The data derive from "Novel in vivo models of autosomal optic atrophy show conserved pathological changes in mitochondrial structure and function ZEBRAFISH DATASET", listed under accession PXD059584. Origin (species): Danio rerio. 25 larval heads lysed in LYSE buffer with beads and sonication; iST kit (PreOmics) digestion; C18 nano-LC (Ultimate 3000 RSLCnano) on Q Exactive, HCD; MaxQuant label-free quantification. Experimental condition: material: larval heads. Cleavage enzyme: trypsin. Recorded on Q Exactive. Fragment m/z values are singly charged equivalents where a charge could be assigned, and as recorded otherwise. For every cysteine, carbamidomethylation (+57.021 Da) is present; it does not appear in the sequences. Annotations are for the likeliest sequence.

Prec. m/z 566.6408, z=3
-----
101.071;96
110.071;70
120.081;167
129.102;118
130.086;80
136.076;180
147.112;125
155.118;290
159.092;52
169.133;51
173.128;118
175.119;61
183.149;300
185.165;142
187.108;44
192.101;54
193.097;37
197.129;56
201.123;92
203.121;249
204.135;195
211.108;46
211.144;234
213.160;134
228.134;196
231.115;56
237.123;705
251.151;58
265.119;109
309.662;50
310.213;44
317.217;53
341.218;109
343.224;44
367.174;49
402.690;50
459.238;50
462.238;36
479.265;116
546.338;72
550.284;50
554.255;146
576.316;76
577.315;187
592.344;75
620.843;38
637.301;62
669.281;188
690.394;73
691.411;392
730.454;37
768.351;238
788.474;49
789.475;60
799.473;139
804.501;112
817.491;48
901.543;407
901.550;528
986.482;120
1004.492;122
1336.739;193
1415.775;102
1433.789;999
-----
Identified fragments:
immonium Q 101.071
immonium H 110.071
y1-H2O 129.102
y1-NH3 130.086
immonium Y 136.076
y1 147.112
immonium W 159.092
y2-NH3 187.108
y2 204.135
a2 237.123
b2 265.119
y3 317.217
y8 788.474
y12 1336.739
y13-H2O 1415.775
y13 1433.789
Peptide call: TYPPWQHSALSLLGK (moderate, 75%) / IHPVVLASIVDSYER (very low, 10%)
Different peptides fit this precursor.